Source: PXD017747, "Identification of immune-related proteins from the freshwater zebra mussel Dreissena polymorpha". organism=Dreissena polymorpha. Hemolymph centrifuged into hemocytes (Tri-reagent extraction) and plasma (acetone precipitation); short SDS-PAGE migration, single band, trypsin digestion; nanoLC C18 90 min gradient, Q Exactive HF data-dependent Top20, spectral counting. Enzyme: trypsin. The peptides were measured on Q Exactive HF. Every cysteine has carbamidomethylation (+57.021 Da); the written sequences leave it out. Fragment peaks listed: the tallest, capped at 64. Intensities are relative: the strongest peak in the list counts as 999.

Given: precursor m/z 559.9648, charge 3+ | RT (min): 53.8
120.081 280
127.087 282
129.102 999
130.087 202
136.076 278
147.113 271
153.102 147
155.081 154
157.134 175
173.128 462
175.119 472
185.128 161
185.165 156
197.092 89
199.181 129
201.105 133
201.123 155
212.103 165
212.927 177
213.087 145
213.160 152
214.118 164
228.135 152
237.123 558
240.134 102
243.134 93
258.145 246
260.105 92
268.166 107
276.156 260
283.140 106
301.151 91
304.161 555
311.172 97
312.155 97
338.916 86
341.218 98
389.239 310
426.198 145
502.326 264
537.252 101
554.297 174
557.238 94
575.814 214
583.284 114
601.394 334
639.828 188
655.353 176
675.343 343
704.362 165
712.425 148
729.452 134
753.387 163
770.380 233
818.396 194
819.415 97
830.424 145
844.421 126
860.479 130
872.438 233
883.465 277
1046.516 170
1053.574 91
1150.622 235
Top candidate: VNSINPGIIDTHLER
Assignment confidence: 0.90
Modifications: none; Elemental formula: C72H120N22O24; Calculated mass: 1676.8846 Da; Precursor error: -7.2 ppm; Bond coverage: 9 of 14; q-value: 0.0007; Protein match: Uncharacterized protein (DPMN_146427, A0A9D4FAA5); Residues: 182-196; Taxon: Dreissena polymorpha; Precursor neutral mass: 1676.873 Da
Identified fragments: y1 175.12, b2-NH3 197.09, b2 214.12, int PGI 268.17, b3-H2O 283.14, b3 301.15, y2 304.16, y10^2 575.81, y5 655.35, y6 770.38, y7 883.47, y9 1053.57, y10 1150.62